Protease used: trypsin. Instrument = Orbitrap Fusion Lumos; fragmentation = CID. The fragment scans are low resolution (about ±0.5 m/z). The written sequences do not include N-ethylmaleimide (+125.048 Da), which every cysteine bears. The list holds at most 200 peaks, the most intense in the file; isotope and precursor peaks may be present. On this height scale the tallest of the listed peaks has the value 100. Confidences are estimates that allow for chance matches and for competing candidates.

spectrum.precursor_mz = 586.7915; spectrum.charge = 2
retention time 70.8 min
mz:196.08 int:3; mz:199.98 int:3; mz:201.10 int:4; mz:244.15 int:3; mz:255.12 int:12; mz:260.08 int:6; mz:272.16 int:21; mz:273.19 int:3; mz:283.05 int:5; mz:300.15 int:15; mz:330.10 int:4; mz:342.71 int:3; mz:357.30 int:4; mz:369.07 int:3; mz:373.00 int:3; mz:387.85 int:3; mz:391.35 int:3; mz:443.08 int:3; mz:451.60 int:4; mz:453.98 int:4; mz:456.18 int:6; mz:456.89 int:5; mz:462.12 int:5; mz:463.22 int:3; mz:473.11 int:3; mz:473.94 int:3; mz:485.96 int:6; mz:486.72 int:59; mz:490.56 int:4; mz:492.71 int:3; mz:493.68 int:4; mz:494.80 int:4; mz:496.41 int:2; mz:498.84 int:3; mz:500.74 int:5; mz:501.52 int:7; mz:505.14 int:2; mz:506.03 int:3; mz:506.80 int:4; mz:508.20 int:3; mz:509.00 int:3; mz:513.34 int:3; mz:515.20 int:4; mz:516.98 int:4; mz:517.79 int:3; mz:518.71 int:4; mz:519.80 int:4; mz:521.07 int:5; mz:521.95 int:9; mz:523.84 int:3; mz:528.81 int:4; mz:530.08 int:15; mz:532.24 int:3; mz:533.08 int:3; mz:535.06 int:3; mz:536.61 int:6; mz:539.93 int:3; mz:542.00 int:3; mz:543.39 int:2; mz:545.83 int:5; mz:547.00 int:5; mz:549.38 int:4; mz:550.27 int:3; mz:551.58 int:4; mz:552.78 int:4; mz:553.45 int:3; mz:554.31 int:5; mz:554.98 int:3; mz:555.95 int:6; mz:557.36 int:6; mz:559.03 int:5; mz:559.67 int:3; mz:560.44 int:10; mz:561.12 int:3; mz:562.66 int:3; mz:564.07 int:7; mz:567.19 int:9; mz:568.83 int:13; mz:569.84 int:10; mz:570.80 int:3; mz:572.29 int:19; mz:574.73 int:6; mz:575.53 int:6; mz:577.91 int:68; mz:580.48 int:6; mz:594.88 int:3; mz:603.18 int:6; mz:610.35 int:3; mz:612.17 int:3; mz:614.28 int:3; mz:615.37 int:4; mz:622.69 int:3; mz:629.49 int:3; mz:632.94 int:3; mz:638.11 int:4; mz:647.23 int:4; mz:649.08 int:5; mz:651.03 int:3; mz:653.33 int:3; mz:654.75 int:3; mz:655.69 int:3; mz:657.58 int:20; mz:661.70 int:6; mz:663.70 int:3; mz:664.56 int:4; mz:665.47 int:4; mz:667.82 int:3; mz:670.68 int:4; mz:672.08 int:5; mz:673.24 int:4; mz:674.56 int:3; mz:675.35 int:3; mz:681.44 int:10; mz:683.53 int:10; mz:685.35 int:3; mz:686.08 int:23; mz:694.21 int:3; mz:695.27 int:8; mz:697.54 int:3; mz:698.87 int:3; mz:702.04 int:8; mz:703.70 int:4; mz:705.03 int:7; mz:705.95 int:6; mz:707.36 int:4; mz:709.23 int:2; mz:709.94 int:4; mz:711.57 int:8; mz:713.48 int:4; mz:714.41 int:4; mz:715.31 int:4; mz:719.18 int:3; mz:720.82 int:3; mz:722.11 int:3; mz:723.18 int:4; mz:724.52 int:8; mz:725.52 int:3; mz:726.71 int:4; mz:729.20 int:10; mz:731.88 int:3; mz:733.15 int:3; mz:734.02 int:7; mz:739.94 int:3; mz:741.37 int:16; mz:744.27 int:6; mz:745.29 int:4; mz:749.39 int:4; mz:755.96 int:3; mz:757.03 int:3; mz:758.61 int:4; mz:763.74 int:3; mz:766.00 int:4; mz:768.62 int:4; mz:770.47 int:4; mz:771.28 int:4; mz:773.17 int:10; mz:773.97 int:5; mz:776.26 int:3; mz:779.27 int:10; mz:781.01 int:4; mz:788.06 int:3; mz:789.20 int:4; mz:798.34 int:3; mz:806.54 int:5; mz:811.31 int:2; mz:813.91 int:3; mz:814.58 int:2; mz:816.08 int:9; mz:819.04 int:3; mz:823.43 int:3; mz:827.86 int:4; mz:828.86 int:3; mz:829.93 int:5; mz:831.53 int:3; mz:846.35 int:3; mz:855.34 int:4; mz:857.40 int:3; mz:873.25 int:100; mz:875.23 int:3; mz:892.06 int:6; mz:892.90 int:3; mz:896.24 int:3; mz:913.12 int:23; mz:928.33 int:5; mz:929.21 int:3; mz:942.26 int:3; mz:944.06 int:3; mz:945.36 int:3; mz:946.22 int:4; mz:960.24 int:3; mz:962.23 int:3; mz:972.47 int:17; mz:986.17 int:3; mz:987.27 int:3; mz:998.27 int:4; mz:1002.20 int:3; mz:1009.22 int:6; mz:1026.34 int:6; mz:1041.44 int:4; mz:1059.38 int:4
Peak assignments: [(300.15, "b(2)"), (577.91, "p-H2O^2+"), (702.04, "y(5)"), (816.08, "y(6)"), (873.25, "y(7)"), (913.12, "b(7)")]
Peptide call: WLGNVCDIK, almost certain
Chemical formula: C53H81N13O15S
Error: -1.0 ppm
Matched intensity: 19%
Backbone bonds with an ion: 4 of 8
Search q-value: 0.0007